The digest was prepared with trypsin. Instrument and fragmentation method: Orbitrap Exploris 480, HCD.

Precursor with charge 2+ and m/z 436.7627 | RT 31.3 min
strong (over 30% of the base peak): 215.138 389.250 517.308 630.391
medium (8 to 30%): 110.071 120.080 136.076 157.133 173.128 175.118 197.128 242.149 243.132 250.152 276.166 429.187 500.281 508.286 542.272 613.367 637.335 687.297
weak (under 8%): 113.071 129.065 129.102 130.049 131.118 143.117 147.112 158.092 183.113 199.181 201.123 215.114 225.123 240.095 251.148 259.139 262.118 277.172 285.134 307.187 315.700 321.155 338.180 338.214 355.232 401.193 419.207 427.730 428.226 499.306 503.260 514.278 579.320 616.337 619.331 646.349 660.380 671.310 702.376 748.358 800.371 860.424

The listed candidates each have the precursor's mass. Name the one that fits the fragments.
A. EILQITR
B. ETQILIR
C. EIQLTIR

Option A. b and y ions with a match: 7 for A, 1 for B and 5 for C.

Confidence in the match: high
Fragment matches:
630.391 y5
517.308 y4
215.138 a2
389.250 y3
276.166 y2
500.281 y4-NH3
175.118 y1
242.149 internal-LQ
243.132 b2
250.152 y4-H2O^2
613.367 y5-NH3
307.187 y5-NH3^2
225.123 b2-H2O
315.700 y5^2
259.139 y2-NH3
355.232 internal-ILQ
158.092 y1-NH3